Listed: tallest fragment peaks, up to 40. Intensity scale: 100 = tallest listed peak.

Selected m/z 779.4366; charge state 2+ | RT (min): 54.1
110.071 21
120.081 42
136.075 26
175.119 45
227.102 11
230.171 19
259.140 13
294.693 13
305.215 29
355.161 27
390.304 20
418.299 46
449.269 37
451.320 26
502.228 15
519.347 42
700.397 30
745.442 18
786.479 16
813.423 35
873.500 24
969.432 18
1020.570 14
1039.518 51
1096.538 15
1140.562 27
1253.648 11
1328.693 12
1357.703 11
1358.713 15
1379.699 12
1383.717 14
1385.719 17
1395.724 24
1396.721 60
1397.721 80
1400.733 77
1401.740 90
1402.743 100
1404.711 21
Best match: (+304.21)-LTPEQFYVTR (prob. 99%)
Modified residues: a TMTpro tag on the N-terminus
Mass error: +4.1 ppm
Matched intensity: 39%
Protein match: Methionine-R-sulfoxide reductase B2, mitochondrial (MSRB2, Q9Y3D2)
Protein's organism: Homo sapiens
Measured neutral mass: 1556.859 Da
Stretches of unproven order: P3-E4, Y7-T9
Peak identities: 120.081 is Imm-F, 136.075 is Imm-Y, 175.119 is y1+, 259.140 is y2-NH3+, 305.215 is tag ion, 355.161 is int PEQ, 390.304 is a1+, 418.299 is b1+, 502.228 is int PEQF, 519.347 is b2+, 745.442 is b4+, 813.423 is y6+, 873.500 is b5+, 1020.570 is b6+, 1039.518 is y8+, 1140.562 is y9+

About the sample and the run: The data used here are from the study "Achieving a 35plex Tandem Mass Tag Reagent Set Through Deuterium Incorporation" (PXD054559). Sampled organism(s): Homo sapiens. Recorded for this sample: material: cells. Protein cleavage by trypsin. Acquired with HCD fragmentation.